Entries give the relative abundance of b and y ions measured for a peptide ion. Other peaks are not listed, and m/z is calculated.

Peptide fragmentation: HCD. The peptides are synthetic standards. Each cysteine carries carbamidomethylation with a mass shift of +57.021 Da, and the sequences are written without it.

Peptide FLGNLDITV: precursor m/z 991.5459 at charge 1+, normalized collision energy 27
219.134 43 y2
261.160 182 b2
318.181 52 b3
432.224 325 b4
545.308 417 b5
560.329 45 y5
660.335 999 b6
731.393 66 y7
773.419 572 b7
874.467 195 b8

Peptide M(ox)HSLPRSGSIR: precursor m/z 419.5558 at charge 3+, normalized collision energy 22
175.119 21 y1
285.102 144 b2
338.198 4 y6^2
369.689 18 b6^2
372.134 22 b3
386.725 90 y7^2
413.205 14 b7^2
432.257 8 y4
443.267 102 y8^2
485.218 25 b4
485.232 25 b9^2
486.783 999 y9^2
519.289 25 y5
541.774 25 b10^2
555.312 243 y10^2

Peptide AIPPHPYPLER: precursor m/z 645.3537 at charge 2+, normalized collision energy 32
175.119 68 y1
185.128 32 b2
282.181 8 b3
379.234 3 b4
387.711 54 y6^2
456.240 373 y7^2
504.767 92 y8^2
514.298 69 y4
516.293 5 b5
553.293 999 y9^2
609.835 3 y10^2
677.362 40 y5
774.414 542 y6
911.473 96 y7
1008.526 145 y8
1105.579 81 y9

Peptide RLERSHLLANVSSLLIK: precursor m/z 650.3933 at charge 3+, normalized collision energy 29
147.113 370 y1
260.197 271 y2
278.172 17 b4^2
373.281 60 y3
390.217 18 b6^2
399.235 23 b3
446.759 25 b7^2
486.365 17 y4
503.301 22 b8^2
538.820 24 b9^2
595.841 79 b10^2
645.375 143 b11^2
688.891 53 b12^2
732.408 311 b13^2
775.972 46 y14^2
788.950 711 b14^2
845.492 999 b15^2
902.034 392 b16^2
944.578 19 y9
1057.662 16 y10
1170.746 15 y11

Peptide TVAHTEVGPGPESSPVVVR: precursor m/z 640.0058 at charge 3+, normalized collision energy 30
175.119 112 y1
201.123 153 b2
274.187 69 y2
285.192 201 y5^2
373.256 80 y3
398.203 27 b8^2
409.219 115 b4
446.730 48 b9^2
472.324 56 y4
475.241 116 b10^2
485.272 769 y9^2
510.267 201 b5
513.783 33 y10^2
523.767 34 b11^2
562.309 455 y11^2
569.377 999 y5
588.288 75 b12^2
590.820 156 y12^2
631.804 46 b13^2
639.310 428 b6
656.409 355 y6
738.378 429 b7
743.441 821 y7
795.400 683 b8
859.447 36 y17^2
872.484 229 y8
949.474 578 b10
969.536 377 y9
1026.558 273 y10

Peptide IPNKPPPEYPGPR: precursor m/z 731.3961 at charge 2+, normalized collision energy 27
175.119 38 y1
211.144 61 b2
325.187 88 b3
453.282 410 b4
505.259 98 y9^2
550.335 37 b5
589.309 48 y5
626.328 60 y11^2
674.854 161 y12^2
912.457 96 y8
1009.510 999 y9
1251.648 42 y11

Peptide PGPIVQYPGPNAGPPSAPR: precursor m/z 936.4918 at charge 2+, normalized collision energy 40
155.081 397 b2
175.119 380 y1
252.134 260 b3
365.218 379 b4
464.287 218 b5
592.345 88 b6
963.501 99 y10
1020.522 127 y11
1117.575 999 y12
1280.638 296 y13
1408.697 134 y14
1507.765 131 y15

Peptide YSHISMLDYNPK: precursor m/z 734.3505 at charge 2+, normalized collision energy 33
147.113 119 y1
244.166 775 y2
358.208 204 y3
388.162 999 b3
501.246 207 b4
521.272 291 y4
588.278 99 b5
609.303 376 y10^2
636.299 114 y5
652.819 102 y11^2
719.318 46 b6
749.383 129 y6
832.402 74 b7
880.423 110 y7
947.429 140 b8
967.455 887 y8
1080.539 410 y9
1224.535 57 b10

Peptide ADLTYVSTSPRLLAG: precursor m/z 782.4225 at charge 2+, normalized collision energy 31
187.071 44 b2
300.155 116 b3
401.203 169 b4
564.266 87 b5
626.398 215 y6
663.335 45 b6
713.430 277 y7
750.367 21 b7
814.478 482 y8
901.510 999 y9
1000.579 639 y10
1163.642 312 y11
1264.690 139 y12